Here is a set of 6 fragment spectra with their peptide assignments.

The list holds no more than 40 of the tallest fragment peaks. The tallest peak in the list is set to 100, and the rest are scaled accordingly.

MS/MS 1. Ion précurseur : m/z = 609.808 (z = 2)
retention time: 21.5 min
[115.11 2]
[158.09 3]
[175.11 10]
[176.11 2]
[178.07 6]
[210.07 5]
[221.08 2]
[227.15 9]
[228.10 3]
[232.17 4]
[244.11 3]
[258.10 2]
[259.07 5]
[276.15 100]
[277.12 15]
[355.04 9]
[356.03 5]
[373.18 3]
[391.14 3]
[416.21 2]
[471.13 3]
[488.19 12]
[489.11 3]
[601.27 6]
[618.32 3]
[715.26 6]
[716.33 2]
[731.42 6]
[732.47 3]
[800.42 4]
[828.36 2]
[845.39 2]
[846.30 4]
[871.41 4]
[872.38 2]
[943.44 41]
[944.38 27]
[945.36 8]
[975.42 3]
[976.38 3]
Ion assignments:
b2 276.15
y8 943.44
y8 isotope 944.38
y4-NH3 488.19
y1 175.11
b2-NH3 259.07
y2 232.17
y4-NH3 isotope 489.11
y1-NH3 158.09
b3-NH3 373.18
b2-H2O 258.10
Peptide matches: {"FQNNIPC[+57.0215]LGR": "90%"}
Backbone bonds with an ion: 3 of 9
Protein: Tumor necrosis factor alpha-induced protein 3 (Tnfaip3, M0R7V5)
Residues: 638-647
Organism: Rattus norvegicus

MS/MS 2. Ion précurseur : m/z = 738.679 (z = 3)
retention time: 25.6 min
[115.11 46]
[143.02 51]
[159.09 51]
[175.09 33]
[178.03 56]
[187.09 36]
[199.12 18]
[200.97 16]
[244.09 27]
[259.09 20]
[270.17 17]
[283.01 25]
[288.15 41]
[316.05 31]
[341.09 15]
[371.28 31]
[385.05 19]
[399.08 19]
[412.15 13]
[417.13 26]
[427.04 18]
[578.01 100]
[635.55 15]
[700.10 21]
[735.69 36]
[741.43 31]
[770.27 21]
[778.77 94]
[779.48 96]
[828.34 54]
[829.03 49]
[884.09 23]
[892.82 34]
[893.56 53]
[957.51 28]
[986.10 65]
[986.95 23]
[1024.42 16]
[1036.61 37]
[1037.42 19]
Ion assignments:
y10(2+) 578.01
y14(2+) 778.77
y18(2+) 986.10
y15(2+) 828.34
b2 143.02
a2 115.11
y19(2+) 1036.61
y13(2+) 735.69
y16(2+) 892.82
y1 175.09
y5 741.43
y5(2+) 371.28
y17(2+) 957.51
b3 244.09
b4-H2O 283.01
y16-H2O(2+) 884.09
y12(2+) 700.10
y9-NH3 1024.42
y11(2+) or b14-H2O(2+) 635.55
b5-H2O 412.15
Peptide matches: {"AATGEEVSAEDLGGADLHC[+57.0215]RR": "99%"}
Backbone bonds with an ion: 11 of 20

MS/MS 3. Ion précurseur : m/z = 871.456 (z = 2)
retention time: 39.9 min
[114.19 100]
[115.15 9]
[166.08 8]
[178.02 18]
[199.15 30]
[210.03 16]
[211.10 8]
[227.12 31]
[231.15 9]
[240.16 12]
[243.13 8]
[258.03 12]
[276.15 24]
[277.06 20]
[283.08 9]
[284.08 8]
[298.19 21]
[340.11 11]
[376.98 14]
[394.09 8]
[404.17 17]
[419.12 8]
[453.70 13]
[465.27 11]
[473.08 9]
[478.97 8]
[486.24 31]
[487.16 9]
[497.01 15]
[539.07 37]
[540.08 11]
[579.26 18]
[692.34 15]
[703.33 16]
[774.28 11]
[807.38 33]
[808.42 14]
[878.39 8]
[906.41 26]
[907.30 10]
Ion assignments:
y4 486.24
b2 227.12
a2 199.15
y2 276.15
b3 298.19
y6 703.33
y2-H2O 258.03
y7 774.28
y4 isotope 487.16
Peptide matches: {"ILAVDDELVAGC[+57.0215]PIEK": "90%"}
Backbone bonds with an ion: 6 of 15
Protein: Multiple PDZ domain protein (Mpdz, O55164)
Residues: 1516-1531
Organism: Rattus norvegicus

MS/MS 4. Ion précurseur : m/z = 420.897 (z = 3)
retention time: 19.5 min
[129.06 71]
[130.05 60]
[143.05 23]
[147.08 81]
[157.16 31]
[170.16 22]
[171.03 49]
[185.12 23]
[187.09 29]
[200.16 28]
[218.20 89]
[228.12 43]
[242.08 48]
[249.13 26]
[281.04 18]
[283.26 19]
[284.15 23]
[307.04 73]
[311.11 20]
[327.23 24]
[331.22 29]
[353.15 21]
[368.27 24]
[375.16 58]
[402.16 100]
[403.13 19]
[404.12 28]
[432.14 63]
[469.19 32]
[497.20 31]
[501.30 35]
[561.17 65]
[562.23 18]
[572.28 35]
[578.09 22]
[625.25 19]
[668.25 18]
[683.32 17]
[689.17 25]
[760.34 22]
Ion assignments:
y4 402.16
y2 218.20
y1 147.08
a1 or y1-H2O 129.06
b5 561.17
b4 432.14
b3 375.16
b2 228.12
y6 572.28
y5 501.30
y3 331.22
a2 or y2-H2O 200.16
b6 689.17
b7 760.34
y4 isotope 403.13
b5(2+) 281.04
b5 isotope 562.23
Peptide matches: {"RAM[+15.9949]GEQAVALAK": "99%"}
Backbone bonds with an ion: 10 of 11
Protein: Propionyl-CoA carboxylase alpha chain, mitochondrial (Pcca, A0A8I6A8G9)
Residues: 325-336
Organism: Rattus norvegicus

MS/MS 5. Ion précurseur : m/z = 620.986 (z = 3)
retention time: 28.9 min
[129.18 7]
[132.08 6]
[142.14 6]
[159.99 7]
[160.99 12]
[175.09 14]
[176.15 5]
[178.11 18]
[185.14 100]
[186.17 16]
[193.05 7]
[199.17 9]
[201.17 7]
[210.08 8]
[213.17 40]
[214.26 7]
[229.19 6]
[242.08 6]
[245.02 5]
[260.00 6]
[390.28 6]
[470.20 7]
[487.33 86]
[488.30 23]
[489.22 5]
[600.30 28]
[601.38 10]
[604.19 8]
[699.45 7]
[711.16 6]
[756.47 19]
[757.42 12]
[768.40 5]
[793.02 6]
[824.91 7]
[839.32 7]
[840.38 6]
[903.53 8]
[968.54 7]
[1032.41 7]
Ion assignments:
a2 185.14
y4 487.33
b2 213.17
y5 600.30
y4 isotope 488.30
y7 756.47
y1 175.09
y7 isotope 757.42
y5 isotope 601.38
y8 903.53
y15(2+) 824.91
y9 1032.41
y6 699.45
y3 390.28
y14(2+) 768.40
Peptide matches: {"VILDGDSEEM[+15.9949]GVIPSKR": "99%"}
Backbone bonds with an ion: 10 of 16
Protein: Disks large homolog 2 (Dlg2, Q63622)
Residues: 584-600
Organism: Rattus norvegicus

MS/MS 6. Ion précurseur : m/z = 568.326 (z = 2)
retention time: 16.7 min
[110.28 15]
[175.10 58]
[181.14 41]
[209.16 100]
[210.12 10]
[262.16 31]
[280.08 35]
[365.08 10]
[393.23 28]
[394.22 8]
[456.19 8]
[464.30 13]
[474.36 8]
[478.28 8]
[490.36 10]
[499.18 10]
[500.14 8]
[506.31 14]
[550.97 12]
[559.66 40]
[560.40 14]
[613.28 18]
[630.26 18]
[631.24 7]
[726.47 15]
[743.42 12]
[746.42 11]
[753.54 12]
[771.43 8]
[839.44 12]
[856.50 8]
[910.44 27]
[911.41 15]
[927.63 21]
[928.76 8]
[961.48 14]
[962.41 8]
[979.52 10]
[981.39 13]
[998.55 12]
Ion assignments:
b2 209.16
y1 175.10
a2 181.14
precursor-H2O(2+) 559.66
b3 280.08
b3-H2O 262.16
b4 393.23
y9-NH3 910.44
y9 927.63
y6-NH3 613.28
y6 630.26
y9-NH3 isotope 911.41
y7-NH3 726.47
b5 506.31
b10 961.48
y9(2+) 464.30
y8-NH3 839.44
y7 743.42
y10 998.55
y4-NH3 499.18
y9 isotope 928.76
a5 478.28
b4 isotope 394.22
y8 856.50
b10 isotope 962.41
y6 isotope 631.24
Peptide matches: {"HAALLGGGQRR": "99%"}
Backbone bonds with an ion: 6 of 10
Protein: Propionyl-CoA carboxylase beta chain, mitochondrial (Pccb, P07633)
Residues: 46-56
Organism: Rattus norvegicus

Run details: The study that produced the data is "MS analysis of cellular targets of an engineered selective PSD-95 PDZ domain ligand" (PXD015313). Species sampled: Rattus norvegicus. The study engineers a paralog-selective ligand for the PDZ domains of PSD-95 by fusing a phage-display-selected fibronectin domain (Xph20) to a PDZ-binding motif (ETWV). Biotinylated Xph20-ETWV, a naive-scaffold fusion (Xph0-ETWV) and a non-binding control (mScarlet-I) were used as baits in pull-downs from rat brain lysate, in triplicate, and bound proteins were identified by LC-MS/MS. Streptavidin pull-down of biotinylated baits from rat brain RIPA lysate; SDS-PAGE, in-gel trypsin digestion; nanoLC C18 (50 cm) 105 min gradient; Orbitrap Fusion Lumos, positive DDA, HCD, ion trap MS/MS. Conditions of this sample: strain: Sprague-Dawley; material: brain lysate pull-down; extract: streptavidin pull-down, in-gel tryptic digest. Proteins were subjected to digestion with trypsin. Fragment spectra were generated by HCD and measured on Orbitrap Fusion Lumos. Low-resolution MS/MS; allow 0.5 m/z on fragment masses.